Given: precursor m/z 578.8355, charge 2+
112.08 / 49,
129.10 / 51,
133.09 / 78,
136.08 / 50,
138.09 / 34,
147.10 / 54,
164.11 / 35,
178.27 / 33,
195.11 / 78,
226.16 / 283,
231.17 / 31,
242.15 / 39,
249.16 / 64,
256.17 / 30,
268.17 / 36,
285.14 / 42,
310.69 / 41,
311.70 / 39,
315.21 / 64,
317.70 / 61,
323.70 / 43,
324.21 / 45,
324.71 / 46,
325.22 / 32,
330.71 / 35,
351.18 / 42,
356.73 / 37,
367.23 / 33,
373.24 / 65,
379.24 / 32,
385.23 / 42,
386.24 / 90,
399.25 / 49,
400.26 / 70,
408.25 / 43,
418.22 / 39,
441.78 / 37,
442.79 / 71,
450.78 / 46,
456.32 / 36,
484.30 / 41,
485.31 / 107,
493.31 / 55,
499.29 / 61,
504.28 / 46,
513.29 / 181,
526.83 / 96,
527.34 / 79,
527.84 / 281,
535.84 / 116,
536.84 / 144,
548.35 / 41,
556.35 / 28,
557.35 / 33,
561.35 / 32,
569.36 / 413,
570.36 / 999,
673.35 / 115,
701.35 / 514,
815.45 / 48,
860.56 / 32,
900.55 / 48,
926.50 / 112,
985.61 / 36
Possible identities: {"NRFPWPKVL": "75%"}
Neutral mass: 1155.656 Da
Annotated peaks:
  231.17 y2
  351.18 b5²⁺
  418.22 b3
  456.32 y4
  504.28 b8-H2O²⁺
  513.29 b8²⁺
  673.35 a5
  701.35 b5
  926.50 b7

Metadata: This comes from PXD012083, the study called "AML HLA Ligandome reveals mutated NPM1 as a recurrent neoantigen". Derived from Homo sapiens. The sample: clinical group: acute myeloid leukemia; extract: HLA-bound peptides (immunoprecipitation). A protease was not used on the sample before the peptides were measured. Ions fragmented via HCD.